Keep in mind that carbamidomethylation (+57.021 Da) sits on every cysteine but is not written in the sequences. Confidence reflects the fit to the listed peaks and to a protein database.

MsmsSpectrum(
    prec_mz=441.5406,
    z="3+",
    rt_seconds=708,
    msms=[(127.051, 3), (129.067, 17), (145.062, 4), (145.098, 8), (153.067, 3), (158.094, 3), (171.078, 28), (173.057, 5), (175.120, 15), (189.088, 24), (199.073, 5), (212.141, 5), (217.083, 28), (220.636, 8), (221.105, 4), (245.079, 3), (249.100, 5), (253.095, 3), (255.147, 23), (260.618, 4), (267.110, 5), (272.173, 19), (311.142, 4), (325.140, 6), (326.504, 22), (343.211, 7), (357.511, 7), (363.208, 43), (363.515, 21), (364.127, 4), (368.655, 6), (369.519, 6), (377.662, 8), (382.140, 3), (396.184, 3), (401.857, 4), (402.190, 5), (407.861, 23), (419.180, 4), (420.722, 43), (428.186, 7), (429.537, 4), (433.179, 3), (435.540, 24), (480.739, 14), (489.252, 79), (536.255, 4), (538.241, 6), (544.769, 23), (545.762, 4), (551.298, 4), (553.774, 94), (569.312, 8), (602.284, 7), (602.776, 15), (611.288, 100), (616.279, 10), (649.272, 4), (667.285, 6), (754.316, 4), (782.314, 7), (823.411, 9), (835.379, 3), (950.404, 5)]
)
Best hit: TDEHDREPAPR (prob. 99%)
Mods: none | Calculated monoisotopic mass: 1321.6011 Da | Cleavages seen: 10 of 10 | Observed mass: 1321.600 Da
Identified fragments:
158.094 y1-NH3
175.120 y1
189.088 a2
199.073 b2-H2O
217.083 b2
220.636 y4²⁺
245.079 internal DE
249.100 internal EH-H2O
253.095 internal HD
255.147 y2-NH3
267.110 internal EH
272.173 y2
326.504 y8³⁺
343.211 y3
363.208 y6²⁺
364.127 internal DEH-H2O
368.655 b6-H2O²⁺
369.519 y9³⁺
377.662 b6²⁺
382.140 internal DEH
407.861 y10³⁺
420.722 y7²⁺
433.179 b7-H2O²⁺
435.540 parent-H2O³⁺
480.739 y8-NH3²⁺
489.252 y8²⁺
538.241 internal EHDR
544.769 y9-H2O²⁺
551.298 y5-H2O
553.774 y9²⁺
569.312 y5
602.284 y10-H2O²⁺
602.776 y10-NH3²⁺
611.288 y10²⁺
754.316 b6
823.411 y7-NH3

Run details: The sample was sourced from Trichoplusia ni. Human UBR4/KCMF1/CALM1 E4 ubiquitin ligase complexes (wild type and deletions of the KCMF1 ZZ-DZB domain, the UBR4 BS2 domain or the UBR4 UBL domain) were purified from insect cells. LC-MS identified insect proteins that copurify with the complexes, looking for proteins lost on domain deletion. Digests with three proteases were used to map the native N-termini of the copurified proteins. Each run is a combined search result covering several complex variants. Cleaved with trypsin. Note that the data were acquired on Orbitrap Exploris 480 with HCD fragmentation.